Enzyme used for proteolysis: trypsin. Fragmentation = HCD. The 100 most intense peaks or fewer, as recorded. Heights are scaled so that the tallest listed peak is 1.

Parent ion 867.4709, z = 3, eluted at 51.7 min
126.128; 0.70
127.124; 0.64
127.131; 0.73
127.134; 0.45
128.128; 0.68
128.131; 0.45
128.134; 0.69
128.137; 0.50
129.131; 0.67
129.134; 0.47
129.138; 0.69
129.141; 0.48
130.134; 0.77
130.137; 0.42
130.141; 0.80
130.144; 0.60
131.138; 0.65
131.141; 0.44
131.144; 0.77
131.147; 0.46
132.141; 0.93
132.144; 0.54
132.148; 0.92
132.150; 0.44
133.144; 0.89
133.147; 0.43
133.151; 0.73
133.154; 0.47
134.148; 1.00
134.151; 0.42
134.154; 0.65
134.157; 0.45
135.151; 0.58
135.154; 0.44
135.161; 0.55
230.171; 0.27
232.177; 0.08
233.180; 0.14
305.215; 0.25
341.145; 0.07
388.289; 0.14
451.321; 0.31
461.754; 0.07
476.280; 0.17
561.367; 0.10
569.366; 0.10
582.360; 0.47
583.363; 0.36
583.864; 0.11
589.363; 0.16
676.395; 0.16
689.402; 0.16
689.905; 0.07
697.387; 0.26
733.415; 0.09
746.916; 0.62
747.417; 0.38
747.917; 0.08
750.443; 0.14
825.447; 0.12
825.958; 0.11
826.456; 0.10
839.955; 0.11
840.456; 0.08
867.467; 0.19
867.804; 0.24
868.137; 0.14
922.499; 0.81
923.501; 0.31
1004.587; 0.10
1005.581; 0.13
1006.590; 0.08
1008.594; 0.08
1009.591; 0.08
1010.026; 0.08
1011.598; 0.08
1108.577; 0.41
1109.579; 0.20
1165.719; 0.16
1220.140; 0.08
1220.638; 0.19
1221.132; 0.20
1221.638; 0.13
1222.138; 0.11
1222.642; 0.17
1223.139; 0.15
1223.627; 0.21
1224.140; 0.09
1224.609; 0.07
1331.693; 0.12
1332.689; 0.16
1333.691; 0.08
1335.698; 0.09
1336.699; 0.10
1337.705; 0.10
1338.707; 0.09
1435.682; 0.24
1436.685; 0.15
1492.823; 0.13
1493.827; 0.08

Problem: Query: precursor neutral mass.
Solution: 2599.391 Da, where the mass equals 3 times (m/z − 1.00728).

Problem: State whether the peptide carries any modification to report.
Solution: Yes, namely a TMTpro tag on the N-terminus, a TMTpro tag on K6 and a TMTpro tag on K15.

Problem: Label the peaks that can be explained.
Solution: y1 at 451.321; y2 at 582.360; y3 at 697.387; y4 at 825.447; y5 at 922.499; y5^2+ at 461.754; y6 at 1108.577; y9 at 1435.682; b2 at 476.280; b3 at 589.363; b4 at 676.395; b5 at 733.415; b6 at 1165.719; b8^2+ at 689.402; b9 at 1492.823; b9^2+ at 746.916; b10^2+ at 839.955; b13^2+ at 1010.026; a3 at 561.367; parent^3+ at 867.467; internal PQD at 341.145; intact tag at 305.215; reporter ion at 126.128; reporter ion at 127.124; reporter ion at 127.131; reporter ion at 127.134; reporter ion at 128.128; reporter ion at 128.131; reporter ion at 128.134; reporter ion at 128.137; reporter ion at 129.131; reporter ion at 129.134; reporter ion at 129.138; reporter ion at 129.141; reporter ion at 130.134; reporter ion at 130.137; reporter ion at 130.141; reporter ion at 130.144; reporter ion at 131.138; reporter ion at 131.141; reporter ion at 131.144; reporter ion at 131.147; reporter ion at 132.141; reporter ion at 132.144; reporter ion at 132.148; reporter ion at 132.150; reporter ion at 133.144; reporter ion at 133.147; reporter ion at 133.151; reporter ion at 133.154; reporter ion at 134.148; reporter ion at 134.151; reporter ion at 134.154; reporter ion at 134.157; reporter ion at 135.151; reporter ion at 135.154; reporter ion at 135.161; y2 13C at 583.363; b8^2+ 13C at 689.905; b9^2+ 13C at 747.417; b9^2+ 13C2 at 747.917; y4 13C at 826.456; b10^2+ 13C at 840.456; parent^3+ 13C at 867.804; parent^3+ 13C2 at 868.137; y5 13C at 923.501; y6 13C at 1109.579; y9 13C at 1436.685; b9 13C at 1493.827

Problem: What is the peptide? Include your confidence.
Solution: (tmtpro)-GNLSGK(tmtpro)PDDWPQDMK(tmtpro)
Probability: 99%

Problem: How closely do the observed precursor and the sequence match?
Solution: Calculated m/z 867.4701 implies an error of +0.9 ppm.

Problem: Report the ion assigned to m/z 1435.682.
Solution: Peak m/z 1435.682 -> y9: the last 9 residues (PDDWPQDMK), charge 1+.

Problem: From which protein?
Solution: Leukocyte receptor cluster member 8 (LENG8, Q96PV6), residues 280 to 294.